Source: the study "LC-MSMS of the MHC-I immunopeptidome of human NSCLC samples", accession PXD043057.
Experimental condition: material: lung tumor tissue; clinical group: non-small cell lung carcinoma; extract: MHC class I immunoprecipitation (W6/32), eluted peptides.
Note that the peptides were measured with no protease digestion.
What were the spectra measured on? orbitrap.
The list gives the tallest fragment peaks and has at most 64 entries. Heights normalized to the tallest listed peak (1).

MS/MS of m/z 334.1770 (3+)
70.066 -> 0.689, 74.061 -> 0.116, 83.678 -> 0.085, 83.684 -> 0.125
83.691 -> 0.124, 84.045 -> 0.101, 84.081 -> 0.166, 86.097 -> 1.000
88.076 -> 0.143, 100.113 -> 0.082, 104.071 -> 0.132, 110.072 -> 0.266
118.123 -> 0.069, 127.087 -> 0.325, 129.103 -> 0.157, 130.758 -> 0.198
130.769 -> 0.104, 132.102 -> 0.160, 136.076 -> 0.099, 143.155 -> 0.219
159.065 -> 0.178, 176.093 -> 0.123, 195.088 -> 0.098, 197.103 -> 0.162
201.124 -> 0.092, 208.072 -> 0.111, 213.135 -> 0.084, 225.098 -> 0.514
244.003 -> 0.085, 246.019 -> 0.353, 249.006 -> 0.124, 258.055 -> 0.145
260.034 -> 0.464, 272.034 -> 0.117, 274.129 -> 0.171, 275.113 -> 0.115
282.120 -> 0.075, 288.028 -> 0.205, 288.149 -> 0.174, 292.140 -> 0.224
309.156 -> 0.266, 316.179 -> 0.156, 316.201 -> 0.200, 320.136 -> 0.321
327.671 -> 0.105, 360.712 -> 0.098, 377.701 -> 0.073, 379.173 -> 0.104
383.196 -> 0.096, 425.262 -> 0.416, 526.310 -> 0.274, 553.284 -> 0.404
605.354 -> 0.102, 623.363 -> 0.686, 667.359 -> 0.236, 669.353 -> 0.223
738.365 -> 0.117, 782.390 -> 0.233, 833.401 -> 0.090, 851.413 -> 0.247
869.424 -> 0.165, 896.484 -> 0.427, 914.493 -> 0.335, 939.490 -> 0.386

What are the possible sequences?
TRSAHTQSL (confidence 95%)

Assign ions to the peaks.
74.06 = a1 | 84.05 = imm. Q-NH3 | 86.10 = imm. L/I | 110.07 = imm. H | 132.10 = y1 | 201.12 = y2-H2O | 327.67 = b6++ | 553.28 = b5 | 782.39 = b7 | 851.41 = b8-H2O | 869.42 = b8
Probable co-eluting peptide: SHGPPTHRL (3+, m/z 334.51): 225.10 = b2 | 282.12 = b3 | 379.17 = b4 | 425.26 = y3 | 526.31 = y4 | 623.36 = y5 | 914.49 = y8